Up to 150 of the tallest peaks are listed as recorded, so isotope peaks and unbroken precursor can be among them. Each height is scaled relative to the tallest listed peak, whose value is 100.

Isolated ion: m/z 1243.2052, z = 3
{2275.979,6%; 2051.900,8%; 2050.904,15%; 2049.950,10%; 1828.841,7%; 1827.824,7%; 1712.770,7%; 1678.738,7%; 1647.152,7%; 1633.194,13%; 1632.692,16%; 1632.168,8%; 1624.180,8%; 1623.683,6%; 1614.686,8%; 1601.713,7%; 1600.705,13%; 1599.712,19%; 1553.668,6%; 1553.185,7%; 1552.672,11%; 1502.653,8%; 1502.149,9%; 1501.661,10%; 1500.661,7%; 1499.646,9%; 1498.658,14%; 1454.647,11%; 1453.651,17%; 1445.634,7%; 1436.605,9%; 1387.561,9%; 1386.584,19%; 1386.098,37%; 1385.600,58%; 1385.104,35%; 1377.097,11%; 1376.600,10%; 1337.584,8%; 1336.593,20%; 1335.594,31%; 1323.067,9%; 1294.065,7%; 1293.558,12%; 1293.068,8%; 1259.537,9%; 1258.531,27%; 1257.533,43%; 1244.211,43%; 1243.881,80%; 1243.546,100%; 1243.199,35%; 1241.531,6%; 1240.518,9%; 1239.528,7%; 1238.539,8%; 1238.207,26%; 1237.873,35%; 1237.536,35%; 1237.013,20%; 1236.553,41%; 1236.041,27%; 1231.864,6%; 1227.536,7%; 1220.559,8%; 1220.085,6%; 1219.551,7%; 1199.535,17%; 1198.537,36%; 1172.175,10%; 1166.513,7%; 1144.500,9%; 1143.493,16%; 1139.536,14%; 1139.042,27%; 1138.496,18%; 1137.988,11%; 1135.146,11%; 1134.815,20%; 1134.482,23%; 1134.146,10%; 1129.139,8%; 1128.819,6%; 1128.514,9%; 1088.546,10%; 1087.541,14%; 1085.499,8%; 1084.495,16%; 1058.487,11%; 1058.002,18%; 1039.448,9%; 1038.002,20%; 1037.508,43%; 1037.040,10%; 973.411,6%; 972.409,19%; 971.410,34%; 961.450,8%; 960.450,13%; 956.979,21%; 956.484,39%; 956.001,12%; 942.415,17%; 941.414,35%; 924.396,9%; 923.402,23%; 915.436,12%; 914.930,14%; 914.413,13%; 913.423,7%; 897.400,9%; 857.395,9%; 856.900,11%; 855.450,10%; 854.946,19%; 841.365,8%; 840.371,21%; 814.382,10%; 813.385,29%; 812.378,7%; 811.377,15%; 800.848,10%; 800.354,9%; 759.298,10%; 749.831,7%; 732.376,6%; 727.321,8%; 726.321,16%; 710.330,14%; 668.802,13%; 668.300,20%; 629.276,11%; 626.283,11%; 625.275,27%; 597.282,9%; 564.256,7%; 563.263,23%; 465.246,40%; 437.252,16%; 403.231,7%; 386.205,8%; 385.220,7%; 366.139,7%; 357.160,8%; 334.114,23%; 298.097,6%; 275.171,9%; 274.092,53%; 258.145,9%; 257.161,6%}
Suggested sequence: DVLHC(+57.02)TNTW(+15.99)NPVC(+57.02)ATDDITYHNIC(+57.02)TFC(+57.02)QQK
Match confidence: 0.90
Monoisotopic mass: 3726.5960 Da; Mass error: -0.6 ppm; Intensity explained: 55%; Source protein: Kazal-like domain-containing protein (LOC106781590, A0A3Q2I1A3); Location: 124-153
Interpreted peaks:
y2-H2O: 257.161
y2-NH3: 258.145
y2: 275.171
int(HC(+57.02)): 298.097
int(PVC(+57.02)): 357.160
y3-H2O: 385.220
y3-NH3: 386.205
y3: 403.231
a4: 437.252
b4: 465.246
y4: 563.263
a5: 597.282
b5: 625.275
b5 iso1: 626.283
b10^2: 629.276
y10^2: 668.300
y10^2 iso1: 668.802
y5: 710.330
b6: 726.321
b6 iso1: 727.321
y11^2: 749.831
y12^2: 800.354
y6: 811.377
a7: 812.378
b7: 840.371
y13^2: 856.900
y13^2 iso1: 857.395
a8: 913.423
y14^2: 914.413
b8-H2O: 923.402
b8: 941.414
b8 iso1: 942.415
y7: 971.410
y7 iso1: 972.409
y7 iso2: 973.411
y8: 1084.495
y8 iso1: 1085.499
y27^3: 1134.146
y27^3 iso1: 1134.482
y27^3 iso2: 1134.815
y27^3 iso3: 1135.146
y18^2: 1137.988
y18^2 iso1: 1138.496
b9: 1143.493
b9 iso1: 1144.500
y9: 1198.537
y9 iso1: 1199.535
y20-NH3^2: 1227.536
y20^2: 1236.041
y20^2 iso1: 1236.553
p-NH3^3: 1237.536
p-NH3^3 iso1: 1237.873
p-NH3^3 iso2: 1238.207
p-NH3^3 iso3: 1238.539
b10-NH3: 1240.518
b10-NH3 iso1: 1241.531
p^3: 1243.199
b10: 1257.533
b10 iso1: 1258.531
b10 iso2: 1259.537
y21^2: 1293.068
y10: 1335.594
y10 iso1: 1336.593
y22-H2O^2: 1385.104
y22-H2O^2 iso1: 1385.600
y22-H2O^2 iso2: 1386.098
b12: 1453.651
b12 iso1: 1454.647
y11: 1498.658
y24^2: 1501.661
y12: 1599.712
y12 iso1: 1600.705
y12 iso2: 1601.713
y26-NH3^2: 1623.683
y26-NH3^2 iso1: 1624.180
y26^2: 1632.168
y13: 1712.770
y14: 1827.824
y14 iso1: 1828.841

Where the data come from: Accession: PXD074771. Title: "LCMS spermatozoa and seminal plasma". Species sampled: Equus caballus. Conditions of this sample: material: spermatozoa (semen pellet). Proteolysis was carried out with trypsin. For these measurements the instrument was Q Exactive HF and fragmentation was done by HCD.